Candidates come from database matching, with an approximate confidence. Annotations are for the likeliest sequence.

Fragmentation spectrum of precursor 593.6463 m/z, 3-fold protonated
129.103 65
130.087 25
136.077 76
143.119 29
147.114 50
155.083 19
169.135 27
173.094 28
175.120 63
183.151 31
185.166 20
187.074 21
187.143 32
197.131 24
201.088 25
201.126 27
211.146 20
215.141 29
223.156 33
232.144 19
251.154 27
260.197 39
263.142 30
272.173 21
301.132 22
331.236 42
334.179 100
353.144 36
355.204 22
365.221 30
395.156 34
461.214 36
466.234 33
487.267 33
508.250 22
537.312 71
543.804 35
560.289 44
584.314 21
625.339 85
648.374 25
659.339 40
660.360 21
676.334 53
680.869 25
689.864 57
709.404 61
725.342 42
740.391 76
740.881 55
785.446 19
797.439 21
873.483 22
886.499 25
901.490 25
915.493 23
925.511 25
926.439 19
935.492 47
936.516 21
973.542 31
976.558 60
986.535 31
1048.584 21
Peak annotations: y1 = 175.120; y2 = 272.173; y5 = 648.374; y6 = 785.446; y7 = 886.499; y8++ = 487.267; y9++ = 543.804; y10++ = 625.339; y11++ = 689.864; y12++ = 740.391; b2 = 187.074; imm Y = 136.077
Top hit: ADLTEYLSTHYK(me)APR - 85%
Modified residues: methylation on K12 | Calculated monoisotopic mass: 1777.8999 Da | Precursor mass error: +9.6 ppm | Explained intensity: 23% | Cleavages seen: 11 of 14 | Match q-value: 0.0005 | Source protein: Cytochrome b-c1 complex subunit 1, mitochondrial (UQCRC1, P31930) | Position in protein: 214-228 | Organism: Homo sapiens | Precursor neutral mass: 1777.917 Da | Residues the ladder does not order: A1-D2, Y11-A13

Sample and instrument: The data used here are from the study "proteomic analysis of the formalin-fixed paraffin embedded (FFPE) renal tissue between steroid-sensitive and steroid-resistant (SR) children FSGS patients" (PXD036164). Sample from Homo sapiens. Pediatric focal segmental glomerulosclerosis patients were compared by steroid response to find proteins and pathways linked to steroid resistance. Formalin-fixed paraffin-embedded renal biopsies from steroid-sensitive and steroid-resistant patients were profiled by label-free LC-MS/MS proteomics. The digestion used trypsin. Note that the data were acquired on Q Exactive HF with HCD fragmentation.